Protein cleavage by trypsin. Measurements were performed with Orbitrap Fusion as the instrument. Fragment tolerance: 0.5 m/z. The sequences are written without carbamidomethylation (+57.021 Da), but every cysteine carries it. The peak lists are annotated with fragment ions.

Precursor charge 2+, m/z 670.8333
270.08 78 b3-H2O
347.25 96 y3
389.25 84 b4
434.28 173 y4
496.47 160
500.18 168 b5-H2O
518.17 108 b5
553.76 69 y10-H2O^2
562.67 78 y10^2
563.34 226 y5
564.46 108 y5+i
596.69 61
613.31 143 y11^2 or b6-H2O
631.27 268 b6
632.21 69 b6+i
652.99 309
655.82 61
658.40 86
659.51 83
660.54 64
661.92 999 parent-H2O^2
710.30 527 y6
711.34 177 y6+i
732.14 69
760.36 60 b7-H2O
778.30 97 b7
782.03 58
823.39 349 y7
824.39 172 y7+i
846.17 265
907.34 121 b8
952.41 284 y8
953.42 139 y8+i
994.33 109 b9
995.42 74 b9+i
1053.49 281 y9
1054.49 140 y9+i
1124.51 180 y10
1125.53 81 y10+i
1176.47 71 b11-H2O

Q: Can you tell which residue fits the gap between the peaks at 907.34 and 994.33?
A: For a gap of 86.99, the match is serine (S), with residue mass 87.03.

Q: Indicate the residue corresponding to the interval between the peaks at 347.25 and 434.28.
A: Gap: 87.03 | Match: serine (S) | Residue mass: 87.03

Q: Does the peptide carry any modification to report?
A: The answer is no.

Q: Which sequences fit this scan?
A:
* DTATEIFESSIK (confidence 0.99)

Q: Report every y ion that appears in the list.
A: y3, y4, y5, y6, y7, y8, y9 and y10.

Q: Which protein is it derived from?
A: Protein disulfide-isomerase (KP509_28G020200, A0A8T2RBT0), residues 309 to 320.

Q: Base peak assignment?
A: m/z 661.92 corresponds to parent-H2O^2, i.e. the whole peptide after loss of water.

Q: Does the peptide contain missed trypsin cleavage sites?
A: No missed cleavages.